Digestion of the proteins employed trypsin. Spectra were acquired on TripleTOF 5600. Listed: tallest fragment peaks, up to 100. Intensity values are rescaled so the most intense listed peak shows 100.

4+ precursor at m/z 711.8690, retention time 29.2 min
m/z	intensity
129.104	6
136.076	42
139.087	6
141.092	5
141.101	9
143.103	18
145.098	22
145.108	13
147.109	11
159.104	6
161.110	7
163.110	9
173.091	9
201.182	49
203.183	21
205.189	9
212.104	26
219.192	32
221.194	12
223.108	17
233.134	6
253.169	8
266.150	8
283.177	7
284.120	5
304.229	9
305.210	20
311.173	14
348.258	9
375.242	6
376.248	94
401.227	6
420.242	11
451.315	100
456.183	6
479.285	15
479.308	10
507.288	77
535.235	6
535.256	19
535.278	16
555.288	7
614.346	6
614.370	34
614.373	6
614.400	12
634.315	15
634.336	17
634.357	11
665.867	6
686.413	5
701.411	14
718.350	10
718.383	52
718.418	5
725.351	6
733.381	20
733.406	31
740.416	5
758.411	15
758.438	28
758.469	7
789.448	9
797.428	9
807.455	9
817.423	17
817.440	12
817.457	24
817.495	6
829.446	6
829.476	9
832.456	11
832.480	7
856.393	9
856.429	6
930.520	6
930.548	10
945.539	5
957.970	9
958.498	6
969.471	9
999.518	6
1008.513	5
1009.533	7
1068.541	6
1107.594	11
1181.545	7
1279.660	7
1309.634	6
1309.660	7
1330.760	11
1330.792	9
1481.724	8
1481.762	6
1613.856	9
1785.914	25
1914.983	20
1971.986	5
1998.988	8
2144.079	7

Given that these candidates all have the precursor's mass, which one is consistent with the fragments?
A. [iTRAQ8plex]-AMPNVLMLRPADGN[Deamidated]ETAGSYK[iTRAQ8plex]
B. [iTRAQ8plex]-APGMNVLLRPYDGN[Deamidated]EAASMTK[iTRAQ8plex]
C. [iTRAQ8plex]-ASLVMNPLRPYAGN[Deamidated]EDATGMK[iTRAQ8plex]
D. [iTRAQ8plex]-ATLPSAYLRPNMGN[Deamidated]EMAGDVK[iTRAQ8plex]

[iTRAQ8plex]-AMPNVLMLRPADGN[Deamidated]ETAGSYK[iTRAQ8plex], labeled A. Matched b and y fragment ions: 19 for A, 2 for B, 3 for C and 2 for D.

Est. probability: 0.90
Peaks accounted for:
  136.076 imm. Y
  145.098 int(TA-CO)
  173.091 int(TA)
  212.104 int(PN)
  305.210 tag ion
  311.173 int(PNV)
  348.258 a1
  376.248 b1
  451.315 y1
  507.288 b2
  614.373 y2
  701.411 y3
  718.383 b4
  740.416 y4-H2O
  758.438 y4
  807.455 b12²⁺
  817.457 b5
  829.476 y5
  930.520 y6
  930.548 b6
  957.970 y15²⁺
  999.518 b16-H2O²⁺
  1008.513 b16²⁺
  1330.760 b9
  1613.856 b12
  1785.914 b14
  1914.983 b15
  1998.988 b16-NH3
  2144.079 b18